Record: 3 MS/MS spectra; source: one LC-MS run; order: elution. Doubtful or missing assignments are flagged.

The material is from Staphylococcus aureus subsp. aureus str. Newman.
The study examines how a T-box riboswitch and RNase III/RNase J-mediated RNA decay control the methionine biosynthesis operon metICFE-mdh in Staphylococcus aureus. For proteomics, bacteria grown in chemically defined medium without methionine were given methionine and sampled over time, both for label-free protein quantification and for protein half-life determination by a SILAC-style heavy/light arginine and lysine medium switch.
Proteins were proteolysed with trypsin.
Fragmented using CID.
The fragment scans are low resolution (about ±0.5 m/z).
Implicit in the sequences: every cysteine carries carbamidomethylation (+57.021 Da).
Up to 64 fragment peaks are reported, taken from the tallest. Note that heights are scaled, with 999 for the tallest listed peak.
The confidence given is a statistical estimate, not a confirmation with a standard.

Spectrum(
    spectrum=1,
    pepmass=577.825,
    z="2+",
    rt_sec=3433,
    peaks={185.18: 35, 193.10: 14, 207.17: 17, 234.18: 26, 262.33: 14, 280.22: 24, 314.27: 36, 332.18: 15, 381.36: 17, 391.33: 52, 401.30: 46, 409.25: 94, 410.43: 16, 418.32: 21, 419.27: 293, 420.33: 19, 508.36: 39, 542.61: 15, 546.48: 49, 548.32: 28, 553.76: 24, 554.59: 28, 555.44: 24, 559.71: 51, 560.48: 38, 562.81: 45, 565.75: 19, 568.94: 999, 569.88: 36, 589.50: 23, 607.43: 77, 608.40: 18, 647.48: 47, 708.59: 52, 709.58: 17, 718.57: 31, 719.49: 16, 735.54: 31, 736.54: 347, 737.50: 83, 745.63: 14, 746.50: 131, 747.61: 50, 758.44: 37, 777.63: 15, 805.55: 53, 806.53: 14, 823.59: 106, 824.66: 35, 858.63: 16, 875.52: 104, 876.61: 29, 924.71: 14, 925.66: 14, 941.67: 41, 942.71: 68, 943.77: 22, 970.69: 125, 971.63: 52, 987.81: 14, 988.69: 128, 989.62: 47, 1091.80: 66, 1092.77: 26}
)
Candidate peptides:
1. R(+10.01)LEVVESFR(+10.01), near certain, 99%
Measured neutral mass: 1153.635 Da
Marked peaks: 185.18 is y1+, 262.33 is b2-H2O+, 280.22 is b2+, 314.27 is y2-H2O+, 381.36 is a3+, 391.33 is b3-H2O+, 401.30 is y3-H2O+, 409.25 is b3+, 410.43 is b3+ M+1, 419.27 is y3+, 420.33 is y3+ M+1, 508.36 is b4+, 548.32 is y4+, 568.94 is prec-H2O++, 589.50 is b5-H2O+, 607.43 is b5+, 608.40 is b5+ M+1, 647.48 is y5+, 708.59 is a6+, 718.57 is b6-H2O+, 736.54 is b6+, 737.50 is b6+ M+1, 746.50 is y6+, 747.61 is y6+ M+1, 805.55 is b7-H2O+, 823.59 is b7+, 824.66 is b7+ M+1, 875.52 is y7+, 876.61 is y7+ M+1, 942.71 is a8+, 970.69 is b8+, 988.69 is y8+, 989.62 is y8+ M+1

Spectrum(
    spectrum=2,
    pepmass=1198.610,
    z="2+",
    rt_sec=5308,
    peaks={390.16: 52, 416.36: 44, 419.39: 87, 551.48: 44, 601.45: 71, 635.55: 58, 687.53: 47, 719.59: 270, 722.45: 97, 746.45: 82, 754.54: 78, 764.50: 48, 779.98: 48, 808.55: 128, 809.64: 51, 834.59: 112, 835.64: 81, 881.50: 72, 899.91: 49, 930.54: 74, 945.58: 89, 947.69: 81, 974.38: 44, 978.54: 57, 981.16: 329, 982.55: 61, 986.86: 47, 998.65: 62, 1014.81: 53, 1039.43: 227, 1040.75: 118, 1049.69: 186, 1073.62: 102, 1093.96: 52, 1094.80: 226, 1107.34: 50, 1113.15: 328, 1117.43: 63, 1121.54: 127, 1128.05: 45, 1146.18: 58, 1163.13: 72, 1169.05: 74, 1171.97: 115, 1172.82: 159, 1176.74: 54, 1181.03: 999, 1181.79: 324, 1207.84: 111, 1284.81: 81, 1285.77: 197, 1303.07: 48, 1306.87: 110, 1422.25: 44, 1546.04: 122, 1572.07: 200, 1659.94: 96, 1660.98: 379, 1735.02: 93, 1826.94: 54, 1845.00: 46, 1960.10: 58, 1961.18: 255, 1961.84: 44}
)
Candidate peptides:
1. QGIHPEYHQVIFLDTTTNFK(+8.01), near certain, 99%
Measured neutral mass: 2395.205 Da
Marked peaks: 416.36 is y3+, 419.39 is b4-NH3+, 601.45 is y5-NH3+, 719.59 is y6+, 808.55 is b7-NH3+, 809.64 is b7-NH3+ M+1, 834.59 is y7+, 930.54 is y8-NH3+, 945.58 is b8-NH3+, 947.69 is y8+, 981.16 is y16++, 1040.75 is y17-H2O++, 1049.69 is y17++, 1073.62 is b9-NH3+, 1094.80 is y9+, 1172.82 is b10-NH3+, 1207.84 is y10+, 1284.81 is b11-H2O+, 1285.77 is b11-NH3+, 1306.87 is y11+, 1546.04 is b13-NH3+, 1572.07 is y13+, 1659.94 is b14-H2O+, 1660.98 is b14-NH3+, 1735.02 is y14+, 1961.18 is y16+

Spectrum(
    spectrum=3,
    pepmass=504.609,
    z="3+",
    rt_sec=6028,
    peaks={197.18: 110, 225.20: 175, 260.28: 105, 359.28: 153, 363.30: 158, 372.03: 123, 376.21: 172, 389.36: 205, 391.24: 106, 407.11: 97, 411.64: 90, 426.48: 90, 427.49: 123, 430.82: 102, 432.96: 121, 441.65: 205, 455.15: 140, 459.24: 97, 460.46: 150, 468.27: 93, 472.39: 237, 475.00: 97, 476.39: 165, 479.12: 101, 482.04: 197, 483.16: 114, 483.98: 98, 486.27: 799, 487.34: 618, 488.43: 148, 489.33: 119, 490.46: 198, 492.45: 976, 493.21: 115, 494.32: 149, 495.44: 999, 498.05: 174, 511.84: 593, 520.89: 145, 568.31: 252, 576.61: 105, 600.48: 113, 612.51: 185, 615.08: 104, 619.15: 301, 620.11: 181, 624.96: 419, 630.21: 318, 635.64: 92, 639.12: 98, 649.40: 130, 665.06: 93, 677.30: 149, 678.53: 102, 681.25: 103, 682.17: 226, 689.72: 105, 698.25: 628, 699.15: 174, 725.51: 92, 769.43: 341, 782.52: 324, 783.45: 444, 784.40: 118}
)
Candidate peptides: unidentified
Measured neutral mass: 1510.805 Da